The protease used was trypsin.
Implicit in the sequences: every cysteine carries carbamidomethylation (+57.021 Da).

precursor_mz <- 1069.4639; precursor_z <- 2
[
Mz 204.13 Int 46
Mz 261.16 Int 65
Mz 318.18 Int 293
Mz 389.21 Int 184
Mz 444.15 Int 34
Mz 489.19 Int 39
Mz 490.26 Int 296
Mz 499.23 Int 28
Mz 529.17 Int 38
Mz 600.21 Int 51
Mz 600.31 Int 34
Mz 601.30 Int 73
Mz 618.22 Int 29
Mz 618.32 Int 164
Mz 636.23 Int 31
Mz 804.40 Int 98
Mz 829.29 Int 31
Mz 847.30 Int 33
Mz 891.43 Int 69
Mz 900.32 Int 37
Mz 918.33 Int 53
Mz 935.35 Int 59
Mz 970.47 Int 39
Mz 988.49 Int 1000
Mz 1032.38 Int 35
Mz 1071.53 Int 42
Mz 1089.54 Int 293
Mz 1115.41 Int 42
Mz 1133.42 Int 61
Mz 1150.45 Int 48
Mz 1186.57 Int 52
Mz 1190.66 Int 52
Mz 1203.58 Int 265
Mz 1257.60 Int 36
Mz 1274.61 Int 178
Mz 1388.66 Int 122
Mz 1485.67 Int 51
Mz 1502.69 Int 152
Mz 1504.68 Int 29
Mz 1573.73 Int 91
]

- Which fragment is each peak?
  204.13 [y2 +GK], 261.16 [y3 +G], 318.18 [y4 +G], 389.21 [y5 +A], 490.26 [y6 +T], 618.32 [y7 +Q], 804.40 [y8 +W], 891.43 [y9 +S], 988.49 [y10 +P], 1089.54 [y11 +T], 1203.58 [y12 +N], 1274.61 [y13 +A], 1388.66 [y14 +N], 1502.69 [y15 +N], 1573.73 [y16 +A], 636.23 [b7], 935.35 [b10 +NNA], 1150.45 [b12 +NT], 600.31 [y7-H2O], 601.30 [y7-NH3], 970.47 [y10-H2O], 1071.53 [y11-H2O], 1257.60 [y13-NH3], 1485.67 [y15-NH3], 618.22 [b7-H2O], 847.30 [b9-NH3], 918.33 [b10-NH3], 1032.38 [b11-NH3], 1133.42 [b12-NH3], 499.23 [PSWQ internal]

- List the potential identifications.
  1. SSSN(+0.98)GMANNANTPSWQTAGGGK | 90%

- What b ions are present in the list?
  b7, b10 and b12.

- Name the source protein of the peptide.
  HopQ (hopQ, Q3KRW1, Helicobacter pylori), residues 265 to 286.

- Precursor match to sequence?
  theoretical_mz=1069.4638; error=+0.1 ppm.